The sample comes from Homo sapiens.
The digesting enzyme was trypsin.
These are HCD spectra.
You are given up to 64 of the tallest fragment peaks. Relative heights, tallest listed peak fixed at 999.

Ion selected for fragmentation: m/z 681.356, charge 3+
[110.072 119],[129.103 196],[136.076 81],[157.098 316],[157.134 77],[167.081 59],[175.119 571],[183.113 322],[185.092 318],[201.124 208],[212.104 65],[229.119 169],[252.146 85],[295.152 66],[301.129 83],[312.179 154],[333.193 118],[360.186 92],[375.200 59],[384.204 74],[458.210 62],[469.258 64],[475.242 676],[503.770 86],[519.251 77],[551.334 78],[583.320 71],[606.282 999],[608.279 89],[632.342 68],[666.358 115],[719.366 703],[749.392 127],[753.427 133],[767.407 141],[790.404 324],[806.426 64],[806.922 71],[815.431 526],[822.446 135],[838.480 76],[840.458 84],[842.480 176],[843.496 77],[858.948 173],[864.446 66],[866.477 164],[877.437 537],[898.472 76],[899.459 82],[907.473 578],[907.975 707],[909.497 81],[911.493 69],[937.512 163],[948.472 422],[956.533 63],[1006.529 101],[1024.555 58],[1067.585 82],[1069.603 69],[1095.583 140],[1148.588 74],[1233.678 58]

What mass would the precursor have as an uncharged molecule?
2041.046 Da; that is (m/z − 1.00728) times 3.

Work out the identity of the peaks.
y1 175.119
y2 312.179
y3 475.242
y4 606.282
y5 719.366
y5²⁺ 360.186
y6 790.404
y7 877.437
y8 948.472
y10 1148.588
y14²⁺ 815.431
y15²⁺ 858.948
y16²⁺ 907.473
b2 229.119
b11²⁺ 583.320
y2-NH3 295.152
y3-NH3 458.210
y14-H2O²⁺ 806.426
y14-NH3²⁺ 806.922
y16-H2O²⁺ 898.472
a2 201.124
int PS-CO 157.098
int PS-H2O 167.081
int PS 185.092
int YH 301.129
int PSPLR 551.334
int PSPLRD 666.358
imm(H) 110.072
imm(Y) 136.076
y16²⁺ isotope 907.975

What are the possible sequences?
LDPSPLRDTVASALMYHR
Confidence: 99%

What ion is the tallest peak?
Peak at m/z 606.282, assigned y4: the last 4 residues (MYHR), charge 1+.

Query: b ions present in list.
b2 and b11.

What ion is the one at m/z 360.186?
The ion y5²⁺ gives the peak at m/z 360.186; it corresponds to the last 5 residues (LMYHR), charge 2+.